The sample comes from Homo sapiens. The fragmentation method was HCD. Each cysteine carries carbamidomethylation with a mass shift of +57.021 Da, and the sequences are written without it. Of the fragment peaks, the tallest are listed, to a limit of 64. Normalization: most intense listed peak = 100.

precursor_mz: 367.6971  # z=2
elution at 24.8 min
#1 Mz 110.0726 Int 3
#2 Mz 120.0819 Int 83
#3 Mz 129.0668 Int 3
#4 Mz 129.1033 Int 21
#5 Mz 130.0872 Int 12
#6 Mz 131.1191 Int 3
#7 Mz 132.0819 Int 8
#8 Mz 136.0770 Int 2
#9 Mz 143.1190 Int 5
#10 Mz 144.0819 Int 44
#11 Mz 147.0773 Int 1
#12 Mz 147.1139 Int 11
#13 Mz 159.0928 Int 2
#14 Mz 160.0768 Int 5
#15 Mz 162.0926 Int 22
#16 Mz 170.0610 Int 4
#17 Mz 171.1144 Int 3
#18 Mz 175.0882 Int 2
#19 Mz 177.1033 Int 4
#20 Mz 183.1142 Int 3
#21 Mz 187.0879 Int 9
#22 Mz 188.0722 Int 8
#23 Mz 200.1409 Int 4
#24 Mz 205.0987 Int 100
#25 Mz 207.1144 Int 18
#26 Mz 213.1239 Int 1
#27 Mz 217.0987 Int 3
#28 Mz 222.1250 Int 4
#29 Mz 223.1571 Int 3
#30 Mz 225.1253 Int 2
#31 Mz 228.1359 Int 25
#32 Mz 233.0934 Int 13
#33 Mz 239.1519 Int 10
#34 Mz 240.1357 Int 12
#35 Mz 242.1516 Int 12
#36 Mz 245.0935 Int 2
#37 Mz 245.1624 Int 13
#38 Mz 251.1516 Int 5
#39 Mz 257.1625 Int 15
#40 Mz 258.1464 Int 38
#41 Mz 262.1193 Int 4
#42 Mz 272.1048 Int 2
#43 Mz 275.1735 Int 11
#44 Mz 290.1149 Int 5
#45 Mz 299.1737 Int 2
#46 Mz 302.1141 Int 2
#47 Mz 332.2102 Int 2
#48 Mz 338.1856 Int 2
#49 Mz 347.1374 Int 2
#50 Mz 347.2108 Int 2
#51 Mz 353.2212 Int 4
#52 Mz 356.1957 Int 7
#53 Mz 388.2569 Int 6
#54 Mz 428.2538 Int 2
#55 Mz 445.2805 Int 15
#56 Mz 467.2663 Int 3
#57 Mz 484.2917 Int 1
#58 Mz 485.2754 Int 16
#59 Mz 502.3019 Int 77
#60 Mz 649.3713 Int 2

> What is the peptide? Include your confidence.
MTGAVQK, probability 90%

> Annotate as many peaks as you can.
502.30 [y5], 258.15 [y2-NH3], 228.14 [internal VQ], 129.10 [y1-H2O], 485.28 [y5-NH3], 257.16 [y2-H2O], 445.28 [y4], 130.09 [y1-NH3], 275.17 [y2], 147.11 [y1], 356.20 [internal GAVQ], 143.12 [internal AV-CO], 200.14 [internal VQ-CO], 129.07 [internal GA], 171.11 [internal AV], 428.25 [y4-NH3], 272.10 [b3-H2O], 299.17 [internal AVQ]

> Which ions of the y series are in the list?
y1, y2, y4 and y5.

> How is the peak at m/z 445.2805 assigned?
The signal at m/z 445.2805 is annotated y4: the last 4 residues (AVQK), charge 1+.

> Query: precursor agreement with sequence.
The mass error is +0.5 ppm, as the calculated m/z is 367.6969.